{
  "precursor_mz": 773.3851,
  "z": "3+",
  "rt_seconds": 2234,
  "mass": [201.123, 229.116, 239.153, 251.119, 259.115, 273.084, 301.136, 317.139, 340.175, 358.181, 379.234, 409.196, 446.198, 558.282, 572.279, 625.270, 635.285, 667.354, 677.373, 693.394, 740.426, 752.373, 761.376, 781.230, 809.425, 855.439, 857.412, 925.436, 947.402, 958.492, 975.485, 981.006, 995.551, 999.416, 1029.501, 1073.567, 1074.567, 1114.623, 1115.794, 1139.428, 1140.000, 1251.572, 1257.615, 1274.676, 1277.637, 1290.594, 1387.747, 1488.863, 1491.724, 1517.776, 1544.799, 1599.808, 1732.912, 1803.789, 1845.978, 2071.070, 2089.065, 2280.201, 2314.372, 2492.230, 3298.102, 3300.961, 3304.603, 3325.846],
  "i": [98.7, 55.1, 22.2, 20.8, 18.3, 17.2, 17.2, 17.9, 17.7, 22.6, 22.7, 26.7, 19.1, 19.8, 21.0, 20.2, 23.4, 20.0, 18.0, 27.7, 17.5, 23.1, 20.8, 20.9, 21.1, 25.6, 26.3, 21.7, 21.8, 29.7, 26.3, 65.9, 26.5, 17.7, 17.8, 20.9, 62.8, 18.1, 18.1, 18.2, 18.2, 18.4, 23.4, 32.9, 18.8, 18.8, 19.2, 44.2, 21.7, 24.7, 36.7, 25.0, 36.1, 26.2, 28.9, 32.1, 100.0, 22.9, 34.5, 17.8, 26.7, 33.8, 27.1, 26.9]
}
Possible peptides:
#1 DLEDLDETISIVEANPRKFN 99%
PTMs: none
Explained intensity: 32%
Cleavages seen: 10 of 19
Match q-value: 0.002
Protein: Syntaxin-6 (STX6, O43752)
Residues: 60-79
Observed mass: 2317.133 Da
Fragment annotation: a2 201.123, b2 229.116, y14++ 809.425, y8-NH3 958.492, y8 975.485, y17++ 981.006, y9 1074.567, y11-NH3 1257.615, y11 1274.676, y12 1387.747, y13 1488.863, y14-H2O 1599.808, y15 1732.912, y16 1845.978

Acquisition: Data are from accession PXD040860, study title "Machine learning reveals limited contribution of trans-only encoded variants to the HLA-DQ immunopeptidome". Material from Homo sapiens was analysed. Recorded for this sample: run type: fraction series; strain: IHW09052; material: HLA-homozygous B lymphoblastoid cells; medium: RPMI with 15% fetal bovine serum and sodium pyruvate; extract: HLA-DQ-bound peptides (SPVL3 antibody affinity eluate); fraction: RP-HPLC fraction 25. Digestion: none; peptides measured without protease treatment. MS used: TripleTOF 5600.